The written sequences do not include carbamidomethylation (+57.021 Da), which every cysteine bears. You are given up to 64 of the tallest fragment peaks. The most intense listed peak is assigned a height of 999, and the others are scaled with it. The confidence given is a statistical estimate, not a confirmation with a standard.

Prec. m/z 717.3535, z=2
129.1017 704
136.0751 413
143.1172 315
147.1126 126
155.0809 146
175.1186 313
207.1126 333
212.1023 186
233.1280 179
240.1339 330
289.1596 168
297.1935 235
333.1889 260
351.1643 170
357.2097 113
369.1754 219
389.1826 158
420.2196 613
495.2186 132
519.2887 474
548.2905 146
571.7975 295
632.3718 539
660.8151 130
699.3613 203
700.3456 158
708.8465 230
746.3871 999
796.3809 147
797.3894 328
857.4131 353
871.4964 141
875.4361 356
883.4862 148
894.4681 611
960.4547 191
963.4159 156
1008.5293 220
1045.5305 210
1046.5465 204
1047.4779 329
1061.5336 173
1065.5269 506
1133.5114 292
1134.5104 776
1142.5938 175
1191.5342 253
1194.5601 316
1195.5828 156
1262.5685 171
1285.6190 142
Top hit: [Gln->pyro-Glu]-QKEGNFDIVSGTR [0.99]
Modifications: cyclisation to pyroglutamate on the N-terminus | Calculated monoisotopic mass: 1432.6947 Da | Intensity explained: 30% | Species: Homo sapiens | Observed mass: 1432.692 Da | Stretches of unproven order: Q1-K2, G4-N5, F6-D7, G11-T12
Ion assignments: 175.1186 = y1, 240.1339 = b2, 333.1889 = y3, 351.1643 = b3-H2O, 357.2097 = internal IVSG, 369.1754 = b3, 420.2196 = y4, 519.2887 = y5, 632.3718 = y6, 708.8465 = parent-NH3++, 894.4681 = y8, 1065.5269 = y10

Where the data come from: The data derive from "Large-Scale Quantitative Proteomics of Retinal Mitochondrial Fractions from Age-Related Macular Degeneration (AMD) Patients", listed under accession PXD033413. Derived from Homo sapiens. Recorded for this sample: material: retinal pigment epithelium, organelle-enriched fraction; clinical group: no AMD (Minnesota Grading System stage 1). Protease: trypsin. The instrument used was Orbitrap Fusion Lumos.